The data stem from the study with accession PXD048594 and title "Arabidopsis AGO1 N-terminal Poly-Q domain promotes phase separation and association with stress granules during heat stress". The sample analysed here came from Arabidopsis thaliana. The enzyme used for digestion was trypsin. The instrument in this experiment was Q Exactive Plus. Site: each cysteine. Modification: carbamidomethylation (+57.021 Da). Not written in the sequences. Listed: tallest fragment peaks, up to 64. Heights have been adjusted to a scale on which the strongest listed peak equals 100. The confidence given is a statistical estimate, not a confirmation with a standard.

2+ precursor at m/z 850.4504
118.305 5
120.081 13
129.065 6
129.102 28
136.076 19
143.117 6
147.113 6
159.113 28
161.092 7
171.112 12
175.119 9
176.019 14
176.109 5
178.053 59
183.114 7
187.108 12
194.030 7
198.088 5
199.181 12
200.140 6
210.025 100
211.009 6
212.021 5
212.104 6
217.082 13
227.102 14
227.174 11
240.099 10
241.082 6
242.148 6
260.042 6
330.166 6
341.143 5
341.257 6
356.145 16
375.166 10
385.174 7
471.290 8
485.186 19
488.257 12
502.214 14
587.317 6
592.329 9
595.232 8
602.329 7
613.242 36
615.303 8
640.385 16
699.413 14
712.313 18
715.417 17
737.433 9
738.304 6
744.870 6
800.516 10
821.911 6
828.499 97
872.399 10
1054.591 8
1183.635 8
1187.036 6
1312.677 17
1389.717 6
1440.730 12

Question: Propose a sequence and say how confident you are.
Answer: KLVCTLLPEEEQVAA
Confidence: 0.99

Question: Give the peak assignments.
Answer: 161.092 [y2] | 872.399 [y8] | 341.257 [b3] | 602.329 [b5] | 715.417 [b6] | 828.499 [b7] | 1054.591 [b9] | 1183.635 [b10] | 592.329 [b10++] | 1312.677 [b11] | 1440.730 [b12] | 242.148 [y3-H2O] | 356.145 [internal PEE] | 375.166 [internal CTL] | 485.186 [internal PEEE] | 613.242 [internal PEEEQ] | 712.313 [internal PEEEQV]

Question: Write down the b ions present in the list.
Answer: b3, b5, b6, b7, b9, b10, b11 and b12.

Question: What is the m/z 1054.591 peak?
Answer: m/z 1054.591 is due to b9, that is, the first 9 residues (KLVCTLLPE), charge 1+.